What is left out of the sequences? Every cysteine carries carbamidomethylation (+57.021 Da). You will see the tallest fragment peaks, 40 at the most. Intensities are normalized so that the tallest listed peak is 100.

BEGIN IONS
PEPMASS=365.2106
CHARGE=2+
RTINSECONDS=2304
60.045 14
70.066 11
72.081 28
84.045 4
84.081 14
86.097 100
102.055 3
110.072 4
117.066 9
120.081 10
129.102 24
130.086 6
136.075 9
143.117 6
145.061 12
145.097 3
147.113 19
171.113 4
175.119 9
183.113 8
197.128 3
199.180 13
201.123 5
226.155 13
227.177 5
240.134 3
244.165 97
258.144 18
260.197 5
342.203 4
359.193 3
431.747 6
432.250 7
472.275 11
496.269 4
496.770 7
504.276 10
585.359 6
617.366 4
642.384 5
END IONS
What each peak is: 147.113 [y1] | 244.165 [y2] | 359.193 [y3] | 472.275 [y4] | 642.384 [y6] | 201.123 [b2] | 258.144 [b3] | 129.102 [y1-H2O] | 130.086 [y1-NH3] | 226.155 [y2-H2O] | 183.113 [b2-H2O] | 240.134 [b3-H2O] | 60.045 [a1] | 143.117 [internal-LG-CO] | 171.113 [internal-LG] | 70.066 [imm P] | 84.081 [imm K-NH3] | 86.097 [imm L/I]
Candidates, best first:
1. SLGIDPK (prob. 0.99)
Elemental formula: C32H56N8O11; Precursor mass error: -0.3 ppm; Matched intensity: 68%; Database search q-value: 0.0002

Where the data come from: The digesting enzyme was trypsin.